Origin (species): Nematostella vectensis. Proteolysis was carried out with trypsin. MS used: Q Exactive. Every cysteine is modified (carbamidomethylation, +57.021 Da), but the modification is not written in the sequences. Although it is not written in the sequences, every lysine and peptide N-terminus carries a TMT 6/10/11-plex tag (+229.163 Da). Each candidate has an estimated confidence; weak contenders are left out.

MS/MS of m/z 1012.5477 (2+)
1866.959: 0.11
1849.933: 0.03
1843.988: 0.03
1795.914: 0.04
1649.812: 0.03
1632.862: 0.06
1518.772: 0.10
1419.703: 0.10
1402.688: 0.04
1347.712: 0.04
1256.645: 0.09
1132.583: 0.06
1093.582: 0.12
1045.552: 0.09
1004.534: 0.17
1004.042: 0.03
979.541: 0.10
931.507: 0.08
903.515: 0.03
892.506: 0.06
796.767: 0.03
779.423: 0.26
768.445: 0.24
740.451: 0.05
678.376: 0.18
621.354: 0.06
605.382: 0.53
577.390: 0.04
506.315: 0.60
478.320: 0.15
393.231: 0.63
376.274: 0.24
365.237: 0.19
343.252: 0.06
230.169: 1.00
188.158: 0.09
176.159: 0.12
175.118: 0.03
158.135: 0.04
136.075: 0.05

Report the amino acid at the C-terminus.
Lysine, written K.

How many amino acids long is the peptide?
13 amino acid residues.

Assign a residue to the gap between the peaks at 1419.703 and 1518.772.
A difference of 99.069 is observed; it matches valine (V), residue mass 99.068.

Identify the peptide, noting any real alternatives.
  YIVYYNSITGNMK (very high, 99%)

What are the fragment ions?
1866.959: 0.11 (n/a)
1849.933: 0.03 (n/a)
1843.988: 0.03 (n/a)
1795.914: 0.04 (n/a)
1649.812: 0.03 (n/a)
1632.862: 0.06 (n/a)
1518.772: 0.10 (y11)
1419.703: 0.10 (y10)
1402.688: 0.04 (y10-NH3)
1347.712: 0.04 (n/a)
1256.645: 0.09 (y9)
1132.583: 0.06 (b7)
1093.582: 0.12 (y8)
1045.552: 0.09 (b6)
1004.534: 0.17 (n/a)
1004.042: 0.03 (n/a)
979.541: 0.10 (y7)
931.507: 0.08 (b5)
903.515: 0.03 (a5)
892.506: 0.06 (y6)
796.767: 0.03 (n/a)
779.423: 0.26 (y5)
768.445: 0.24 (b4)
740.451: 0.05 (a4)
678.376: 0.18 (y4)
621.354: 0.06 (y3)
605.382: 0.53 (b3)
577.390: 0.04 (a3)
506.315: 0.60 (b2)
478.320: 0.15 (a2)
393.231: 0.63 (b1)
376.274: 0.24 (y1)
365.237: 0.19 (a1)
343.252: 0.06 (n/a)
230.169: 1.00 (intact tag)
188.158: 0.09 (n/a)
176.159: 0.12 (n/a)
175.118: 0.03 (n/a)
158.135: 0.04 (n/a)
136.075: 0.05 (imm. Y)

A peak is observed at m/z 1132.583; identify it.
The annotation at m/z 1132.583 is b7, which stands for the first 7 residues (YIVYYNS), charge 1+.

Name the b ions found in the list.
b1, b2, b3, b4, b5, b6 and b7.

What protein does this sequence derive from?
ZP domain-containing protein (NEMVEDRAFT_v1g245496, A7SIJ9), residues 107 to 119.

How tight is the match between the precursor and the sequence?
-2.3 ppm, based on a calculated m/z of 1012.5500.